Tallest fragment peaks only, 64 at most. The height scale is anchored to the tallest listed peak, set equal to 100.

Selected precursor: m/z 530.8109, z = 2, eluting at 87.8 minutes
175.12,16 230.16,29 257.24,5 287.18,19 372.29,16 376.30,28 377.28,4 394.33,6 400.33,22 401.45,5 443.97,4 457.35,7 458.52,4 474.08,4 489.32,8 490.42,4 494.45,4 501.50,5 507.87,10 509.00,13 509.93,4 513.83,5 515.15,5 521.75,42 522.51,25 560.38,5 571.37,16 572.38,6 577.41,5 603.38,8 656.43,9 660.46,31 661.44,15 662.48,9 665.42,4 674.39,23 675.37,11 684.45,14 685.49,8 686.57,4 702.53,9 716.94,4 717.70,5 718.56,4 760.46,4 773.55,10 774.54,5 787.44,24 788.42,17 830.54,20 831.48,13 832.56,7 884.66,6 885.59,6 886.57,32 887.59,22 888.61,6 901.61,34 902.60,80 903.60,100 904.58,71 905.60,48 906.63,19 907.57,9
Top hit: [TMT6plex]-GIC[Carbamidomethyl]NLVR (confidence 0.98)
Modifications: a TMT 6/10/11-plex tag on the N-terminus and carbamidomethylation on C3; Calculated monoisotopic mass: 1059.6062 Da; Error: +1.0 ppm; Intensity explained: 25%; Bonds covered: 6 of 6; From protein: Protein HEG homolog 1 (HEG1, Q9ULI3); Precursor neutral mass: 1059.607 Da; Residues whose order the peaks leave open: none
Identified fragments:
y1: 175.12
y2-NH3: 257.24
b1: 287.18
a2: 372.29
b2: 400.33
b2 isotope: 401.45
y4: 501.50
precursor-H2O^2: 521.75
b3: 560.38
b4-H2O: 656.43
b4: 674.39
b4 isotope: 675.37
b5: 787.44
b6: 886.57
b6 isotope: 887.59

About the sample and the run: Species sampled: Homo sapiens. Protease: trypsin. Peptides were fragmented with CID and the spectra were recorded on Orbitrap Fusion. Fragment masses are of low resolution, good to about 0.5 m/z.